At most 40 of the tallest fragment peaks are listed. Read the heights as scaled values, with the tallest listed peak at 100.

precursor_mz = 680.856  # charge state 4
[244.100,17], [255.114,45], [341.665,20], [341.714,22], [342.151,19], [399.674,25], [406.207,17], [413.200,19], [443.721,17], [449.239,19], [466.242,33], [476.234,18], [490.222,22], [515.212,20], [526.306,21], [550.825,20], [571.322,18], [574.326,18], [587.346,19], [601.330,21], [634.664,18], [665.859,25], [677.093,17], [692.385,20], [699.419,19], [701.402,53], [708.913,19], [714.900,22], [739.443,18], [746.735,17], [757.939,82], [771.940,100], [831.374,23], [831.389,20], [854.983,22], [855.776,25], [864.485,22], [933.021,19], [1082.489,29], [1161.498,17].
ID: DRVVTKSTRTWVLPSYNNHQYR, good
Formula: C120H186N38O35 | Calculated monoisotopic mass: 2719.3943 Da | Explained intensity: 29%
Peak labels: b2-NH3 (255.114); y3 (466.242); b5 (571.322); b11++ (665.859); b6 (699.419); b13++ (771.940); y6 (831.389); b15-H2O++ (854.983); y9-NH3 (1161.498)

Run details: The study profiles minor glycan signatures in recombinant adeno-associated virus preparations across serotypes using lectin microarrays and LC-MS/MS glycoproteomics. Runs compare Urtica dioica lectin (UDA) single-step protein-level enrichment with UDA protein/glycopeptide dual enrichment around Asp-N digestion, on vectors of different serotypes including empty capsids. The sample: organism: adeno-associated virus (recombinant vector); strain: AAV serotype 5; material: purified recombinant AAV vector preparation. enzyme=Asp-N. Instrument used: timsTOF fleX MALDI-2.